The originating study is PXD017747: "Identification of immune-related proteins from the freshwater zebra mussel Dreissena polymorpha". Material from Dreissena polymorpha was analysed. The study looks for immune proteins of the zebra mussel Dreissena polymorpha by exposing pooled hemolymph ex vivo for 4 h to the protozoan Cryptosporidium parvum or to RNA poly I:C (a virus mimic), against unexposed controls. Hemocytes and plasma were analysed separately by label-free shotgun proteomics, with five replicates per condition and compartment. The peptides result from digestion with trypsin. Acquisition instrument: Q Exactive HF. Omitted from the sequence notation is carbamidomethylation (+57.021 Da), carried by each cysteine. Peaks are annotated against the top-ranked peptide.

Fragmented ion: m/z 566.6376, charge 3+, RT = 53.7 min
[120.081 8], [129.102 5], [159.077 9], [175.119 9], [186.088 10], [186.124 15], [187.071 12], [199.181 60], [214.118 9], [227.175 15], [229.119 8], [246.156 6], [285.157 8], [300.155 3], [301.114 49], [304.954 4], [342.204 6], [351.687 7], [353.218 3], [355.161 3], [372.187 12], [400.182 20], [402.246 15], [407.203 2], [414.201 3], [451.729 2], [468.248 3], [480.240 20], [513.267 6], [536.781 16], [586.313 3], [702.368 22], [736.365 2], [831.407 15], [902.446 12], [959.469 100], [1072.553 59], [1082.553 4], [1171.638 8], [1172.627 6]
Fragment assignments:
DA-CO internal	159.077
y_1	175.119
AN internal	186.088
NV-CO internal	186.124
DA internal	187.071
a_2	199.181
NV internal	214.118
b_2	227.175
LD internal	229.119
y_2	246.156
ANV internal	285.157
LDA internal	300.155
DAN internal	301.114
b_3	342.204
y_6++	351.687
DANV internal	400.182
y_4	402.246
y_7-H2O++	407.203
LDAN internal	414.201
y_8++	451.729
y_9++	480.240
y_10++	536.781
y_11++	586.313
y_6	702.368
y_14++	736.365
y_7	831.407
y_8	902.446
y_9	959.469
y_10	1072.553
Top hit: ILDANVIGAEHYGVAR
Assignment confidence: 0.99
Chemical formula: C75H120N22O23; Share of listed intensity explained: 89%; Neutral mass: 1696.891 Da; Order not fixed by the main ion series: A4-N5, H11-Y12, G13-V14